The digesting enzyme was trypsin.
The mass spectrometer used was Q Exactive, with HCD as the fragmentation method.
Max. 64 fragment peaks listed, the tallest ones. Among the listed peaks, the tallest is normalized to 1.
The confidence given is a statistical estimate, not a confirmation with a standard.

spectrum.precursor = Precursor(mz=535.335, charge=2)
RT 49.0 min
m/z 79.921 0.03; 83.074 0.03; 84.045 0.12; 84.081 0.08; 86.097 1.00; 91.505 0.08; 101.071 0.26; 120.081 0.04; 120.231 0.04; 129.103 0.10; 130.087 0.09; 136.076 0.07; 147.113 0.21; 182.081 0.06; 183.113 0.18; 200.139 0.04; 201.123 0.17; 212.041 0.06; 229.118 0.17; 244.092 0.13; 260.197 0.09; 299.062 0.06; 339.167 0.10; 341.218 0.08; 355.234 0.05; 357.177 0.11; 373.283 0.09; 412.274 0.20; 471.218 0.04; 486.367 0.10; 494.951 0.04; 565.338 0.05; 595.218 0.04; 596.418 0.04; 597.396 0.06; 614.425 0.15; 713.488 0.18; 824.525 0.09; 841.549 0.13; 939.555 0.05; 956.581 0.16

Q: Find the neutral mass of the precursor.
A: 1068.655 Da, the result of (m/z minus 1.00728) times 2.

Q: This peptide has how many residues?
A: 9 residues long.

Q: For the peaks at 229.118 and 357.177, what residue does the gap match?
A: For a gap of 128.059, the match is glutamine (Q), with residue mass 128.059.

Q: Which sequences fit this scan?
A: LDQVQLLLK, probability 99%

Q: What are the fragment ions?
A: 86.097 = immonium L/I, 101.071 = immonium Q, 147.113 = y_1, 713.488 = y_6, 201.123 = a_2, 229.118 = b_2, 956.581 = y_8, 614.425 = y_5, 841.549 = y_7, 244.092 = internal-DQ, 84.045 = immonium Q-NH3, 357.177 = b_3, 339.167 = b_3-H2O, 129.103 = y_1-H2O, 486.367 = y_4, 260.197 = y_2, 824.525 = y_7-NH3, 373.283 = y_3, 130.087 = y_1-NH3, 341.218 = internal-VQL, 84.081 = immonium K-NH3, 597.396 = y_5-NH3, 355.234 = internal-QLL, 939.555 = y_8-NH3, 471.218 = internal-DQVQ

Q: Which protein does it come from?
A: Probable 2,3-bisphosphoglycerate-independent phosphoglycerate mutase 2 (PGM2, Q9M9K1), residues 144 to 152 (other genes whose proteins hold it: 1).

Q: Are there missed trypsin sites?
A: It has none.

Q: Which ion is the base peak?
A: m/z 86.097 is labelled immonium L/I, which refers to the immonium ion of leucine or isoleucine.

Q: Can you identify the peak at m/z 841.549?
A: For m/z 841.549, the assignment is y_7: the last 7 residues (QVQLLLK), charge 1+.